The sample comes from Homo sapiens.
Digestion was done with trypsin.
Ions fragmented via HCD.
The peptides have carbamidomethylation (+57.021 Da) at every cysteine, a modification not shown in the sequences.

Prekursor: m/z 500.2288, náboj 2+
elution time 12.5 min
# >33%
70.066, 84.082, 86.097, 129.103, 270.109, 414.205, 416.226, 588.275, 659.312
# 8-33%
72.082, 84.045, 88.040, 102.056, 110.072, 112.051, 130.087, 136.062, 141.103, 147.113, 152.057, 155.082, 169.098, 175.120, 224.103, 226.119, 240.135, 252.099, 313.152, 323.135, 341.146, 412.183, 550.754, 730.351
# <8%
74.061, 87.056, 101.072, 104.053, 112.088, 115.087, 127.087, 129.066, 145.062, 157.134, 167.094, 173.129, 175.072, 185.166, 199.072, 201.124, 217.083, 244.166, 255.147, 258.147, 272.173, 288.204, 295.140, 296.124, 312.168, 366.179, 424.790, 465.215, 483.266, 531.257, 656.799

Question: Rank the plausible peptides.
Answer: DGPAAGDSGPR [confident]

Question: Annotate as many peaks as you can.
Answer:
P immonium 70.066
y6 588.275
y7 659.312
y9(2+) 414.205
y4 416.226
b3 270.109
y8 730.351
internal PA 169.098
internal PA-28 141.103
y1 175.120
b3-18 252.099
b4-18 323.135
internal GP 155.082
b5 412.183
b4 341.146
a1 88.040
internal PAA 240.135
internal GPA 226.119
a4 313.152
internal GP-28 127.087
R-17 immonium 112.088
internal AG-28 101.072
y5 531.257
y2 272.173
a2 145.062
y2-17 255.147
internal AG 129.066
y3-17 312.168

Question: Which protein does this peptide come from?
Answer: Cytoplasmic tRNA 2-thiolation protein 2 (CTU2, Q2VPK5), residues 377 to 387.

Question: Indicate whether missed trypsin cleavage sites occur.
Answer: No site was missed.

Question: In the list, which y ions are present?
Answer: y1, y2, y4, y5, y6, y7, y8 and y9.